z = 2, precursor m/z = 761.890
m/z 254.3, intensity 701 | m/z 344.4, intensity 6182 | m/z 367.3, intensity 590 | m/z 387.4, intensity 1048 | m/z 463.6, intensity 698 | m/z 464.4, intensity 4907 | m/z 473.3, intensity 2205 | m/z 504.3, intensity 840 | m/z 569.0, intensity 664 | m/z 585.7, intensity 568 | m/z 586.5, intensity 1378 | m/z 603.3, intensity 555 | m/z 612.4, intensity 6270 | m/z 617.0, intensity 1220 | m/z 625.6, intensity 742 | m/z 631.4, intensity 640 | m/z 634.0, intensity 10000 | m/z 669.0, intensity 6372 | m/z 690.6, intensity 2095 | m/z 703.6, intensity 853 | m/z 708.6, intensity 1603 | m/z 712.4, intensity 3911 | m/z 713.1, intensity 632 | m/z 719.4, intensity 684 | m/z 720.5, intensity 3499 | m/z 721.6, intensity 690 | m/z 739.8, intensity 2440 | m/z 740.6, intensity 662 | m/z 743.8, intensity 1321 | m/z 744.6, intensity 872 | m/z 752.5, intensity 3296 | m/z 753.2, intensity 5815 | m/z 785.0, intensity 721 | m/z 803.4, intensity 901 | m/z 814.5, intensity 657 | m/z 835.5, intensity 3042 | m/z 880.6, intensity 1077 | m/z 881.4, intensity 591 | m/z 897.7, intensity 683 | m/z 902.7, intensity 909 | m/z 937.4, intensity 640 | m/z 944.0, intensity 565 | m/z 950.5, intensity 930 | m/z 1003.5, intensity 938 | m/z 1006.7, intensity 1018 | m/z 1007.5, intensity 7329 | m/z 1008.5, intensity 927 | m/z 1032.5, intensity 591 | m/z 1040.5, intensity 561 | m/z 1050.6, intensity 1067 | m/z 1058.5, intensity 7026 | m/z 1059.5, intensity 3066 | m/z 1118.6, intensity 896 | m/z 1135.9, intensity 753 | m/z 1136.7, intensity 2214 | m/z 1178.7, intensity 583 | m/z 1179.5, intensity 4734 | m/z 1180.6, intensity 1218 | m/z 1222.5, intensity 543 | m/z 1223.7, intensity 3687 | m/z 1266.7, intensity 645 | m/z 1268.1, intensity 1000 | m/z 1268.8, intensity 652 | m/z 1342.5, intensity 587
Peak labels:
344.4 → y2 +YR(+6)
473.3 → y3 +E
586.5 → y4 +I
720.5 → y5 +K(+6)
835.5 → y6 +D
950.5 → y7 +D
1007.5 → y8 +G
504.3 → y8++
1136.7 → y9 +E
569.0 → y9++
1223.7 → y10 +S
612.4 → y10++
669.0 → y11++ +I
712.4 → y12++ +S
387.4 → b4
803.4 → b8
937.4 → b9 +K(+6)
1050.6 → b10 +I
1179.5 → b11 +E
1118.6 → y9-H2O
1032.5 → b10-H2O
703.6 → y12-H2O++ or y5-NH3
753.2 → precursor-H2O++
721.6 → y5 isotope
1008.5 → y8 isotope
1180.6 → b11 isotope
Peptide: VSISEGDDK(+6)IEYR(+6), probability 0.99
Theoretical neutral mass: 1521.7714 Da
Share of listed intensity explained: 54%
Protein's organism: Mus musculus
Stretches of unproven order: Y12-R13

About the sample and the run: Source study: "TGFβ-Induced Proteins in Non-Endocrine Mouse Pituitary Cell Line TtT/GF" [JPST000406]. Organism(s): Mus musculus. The sample: strain: TtT/GF; material: cultured cells; silac mix: vehicle (light) and TGFβ (heavy); fraction: fraction 3. Digestion protease: trypsin. MS instrument: LTQ Orbitrap. The fragment scans are low resolution (about ±0.5 m/z).